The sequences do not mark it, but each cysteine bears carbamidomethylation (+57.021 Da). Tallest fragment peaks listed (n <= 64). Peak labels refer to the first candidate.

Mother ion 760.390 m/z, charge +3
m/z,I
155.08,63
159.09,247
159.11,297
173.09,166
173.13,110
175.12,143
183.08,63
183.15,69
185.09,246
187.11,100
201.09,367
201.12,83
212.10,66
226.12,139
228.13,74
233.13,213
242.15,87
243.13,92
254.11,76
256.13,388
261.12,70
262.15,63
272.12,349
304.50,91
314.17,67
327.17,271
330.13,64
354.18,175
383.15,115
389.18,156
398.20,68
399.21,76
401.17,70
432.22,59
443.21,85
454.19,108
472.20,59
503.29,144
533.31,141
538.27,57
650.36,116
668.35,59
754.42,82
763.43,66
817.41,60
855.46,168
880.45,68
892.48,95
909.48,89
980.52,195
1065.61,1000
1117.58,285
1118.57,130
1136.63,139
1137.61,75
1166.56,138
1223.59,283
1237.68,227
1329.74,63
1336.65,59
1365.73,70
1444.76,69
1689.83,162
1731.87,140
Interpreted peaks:
- 173.09: a2
- 175.12: y1
- 183.08: b2-H2O
- 201.09: b2
- 254.11: b3-H2O
- 262.15: y2
- 272.12: b3
- 314.17: int EAI
- 330.13: int EAE
- 383.15: b4-H2O
- 399.21: y3
- 401.17: b4
- 443.21: int EAIE
- 454.19: b5-H2O
- 472.20: b5
- 533.31: y9^2
- 754.42: y6
- 855.46: y7
- 1065.61: y9
- 1136.63: y10
- 1237.68: y11
- 1365.73: y13
Candidates, best first:
* EAAEAIEAEGATAPLTELLHSR | confident, 99%
Calculated monoisotopic mass: 2278.1441 Da | Precursor neutral mass: 2278.148 Da

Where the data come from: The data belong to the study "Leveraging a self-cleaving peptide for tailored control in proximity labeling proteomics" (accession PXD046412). The sample is from Homo sapiens. Experimental condition: material: cells; extract: streptavidin pull-down of biotinylated proteins. The proteins had been digested by trypsin. Run on Q Exactive HF. Note that fragments of known charge are reported as if singly charged.